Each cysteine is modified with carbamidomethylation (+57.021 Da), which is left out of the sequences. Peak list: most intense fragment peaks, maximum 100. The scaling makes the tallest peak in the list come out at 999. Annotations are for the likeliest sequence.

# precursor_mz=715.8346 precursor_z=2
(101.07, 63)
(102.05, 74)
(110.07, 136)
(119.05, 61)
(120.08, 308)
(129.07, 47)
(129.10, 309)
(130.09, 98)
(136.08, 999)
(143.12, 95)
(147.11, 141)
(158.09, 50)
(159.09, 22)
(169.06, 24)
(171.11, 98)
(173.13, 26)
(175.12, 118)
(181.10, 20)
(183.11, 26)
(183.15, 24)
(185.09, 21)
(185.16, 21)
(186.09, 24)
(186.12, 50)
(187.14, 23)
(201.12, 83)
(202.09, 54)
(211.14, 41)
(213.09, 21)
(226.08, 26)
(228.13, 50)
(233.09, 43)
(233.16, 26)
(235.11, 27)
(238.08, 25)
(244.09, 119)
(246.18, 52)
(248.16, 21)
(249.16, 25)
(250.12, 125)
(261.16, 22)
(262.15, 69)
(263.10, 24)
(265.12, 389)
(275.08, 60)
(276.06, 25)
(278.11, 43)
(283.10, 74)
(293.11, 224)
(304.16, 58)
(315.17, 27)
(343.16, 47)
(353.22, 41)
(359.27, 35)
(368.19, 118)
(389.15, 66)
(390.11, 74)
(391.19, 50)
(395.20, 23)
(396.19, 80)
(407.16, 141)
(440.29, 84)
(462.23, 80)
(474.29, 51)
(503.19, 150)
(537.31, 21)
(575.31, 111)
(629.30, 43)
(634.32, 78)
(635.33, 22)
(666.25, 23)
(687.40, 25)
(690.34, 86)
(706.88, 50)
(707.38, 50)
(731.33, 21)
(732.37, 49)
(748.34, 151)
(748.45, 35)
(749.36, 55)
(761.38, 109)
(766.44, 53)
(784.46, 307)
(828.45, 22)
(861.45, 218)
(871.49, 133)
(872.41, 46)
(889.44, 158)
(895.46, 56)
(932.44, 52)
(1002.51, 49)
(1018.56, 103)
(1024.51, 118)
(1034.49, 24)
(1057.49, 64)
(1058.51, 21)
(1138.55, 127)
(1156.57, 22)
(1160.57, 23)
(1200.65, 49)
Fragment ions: {"147.11": "y1 +K", "246.18": "y2 +V", "359.27": "y3 +L", "474.29": "y4 +D", "634.32": "y5 +C", "861.45": "y7 +LN", "1024.51": "y8 +Y", "1138.55": "y9 +N", "293.11": "b2 +YE", "407.16": "b3 +N", "129.10": "y1-H2O", "130.09": "y1-NH3", "731.33": "y6-NH3", "389.15": "b3-H2O", "265.12": "a2", "390.11": "internal NCD", "391.19": "internal NYL", "503.19": "internal LNCD", "102.05": "immonium E", "136.08": "immonium Y"}
Top hit: YENYLNCDLVK
Match confidence: near certain
Modified residues: only the fixed ones | Theoretical neutral mass: 1429.6548 Da | Error: -0.1 ppm | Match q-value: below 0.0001 | Protein: PIK3CA_B_D (MEDL_61433, A0A8S3V4B9) | Taxon: Mytilus edulis | Observed mass: 1429.655 Da

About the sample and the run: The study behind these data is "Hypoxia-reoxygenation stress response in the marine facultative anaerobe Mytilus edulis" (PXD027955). The sample is from Mytilus edulis. The sample: material: digestive gland mitochondria; extract: phosphoprotein enrichment; treatment: normoxic control. The protein sample was treated with trypsin for digestion. Mass spectrometer used: Q Exactive.